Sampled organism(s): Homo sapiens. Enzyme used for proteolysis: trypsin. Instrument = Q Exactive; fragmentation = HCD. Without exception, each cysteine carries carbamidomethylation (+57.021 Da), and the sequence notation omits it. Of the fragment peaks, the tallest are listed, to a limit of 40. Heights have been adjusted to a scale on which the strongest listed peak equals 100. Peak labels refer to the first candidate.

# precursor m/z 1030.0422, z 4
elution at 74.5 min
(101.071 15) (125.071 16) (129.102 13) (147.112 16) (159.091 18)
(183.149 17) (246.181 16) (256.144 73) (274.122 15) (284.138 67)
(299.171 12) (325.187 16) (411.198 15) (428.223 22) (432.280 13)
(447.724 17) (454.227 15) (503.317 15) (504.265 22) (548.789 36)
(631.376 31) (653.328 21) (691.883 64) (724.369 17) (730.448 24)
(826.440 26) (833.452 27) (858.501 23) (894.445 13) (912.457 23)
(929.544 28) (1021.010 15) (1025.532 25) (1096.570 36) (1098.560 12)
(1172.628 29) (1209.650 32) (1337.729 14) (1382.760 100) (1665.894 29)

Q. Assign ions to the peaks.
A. y1 at 147.112 | y2 at 246.181 | y4 at 432.280 | y5 at 503.317 | y6 at 631.376 | y7 at 730.448 | y8 at 858.501 | y9 at 929.544 | y11 at 1172.628 | y13 at 1382.760 | y13++ at 691.883 | y15 at 1665.894 | y15++ at 833.452 | b5 at 428.223 | b7 at 653.328 | b8 at 724.369 | b10 at 912.457 | b11 at 1025.532 | b12 at 1096.570 | b12++ at 548.789 | b13 at 1209.650 | b14 at 1337.729 | b17++ at 826.440 | b20++ at 1021.010 | y1-H2O at 129.102 | b5-NH3 at 411.198 | b10-H2O at 894.445 | b10-H2O++ at 447.724 | b11-H2O++ at 504.265 | internal-PW-CO at 256.144 | internal-CL at 274.122 | internal-PW at 284.138 | internal-LGQ at 299.171 | internal-PLN at 325.187 | internal-PLNE at 454.227 | imm Q at 101.071 | imm W at 159.091

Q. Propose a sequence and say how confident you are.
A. KGAGNPQASTLALQSNITQCLLGQPWPLNEAQVQASVVK - confident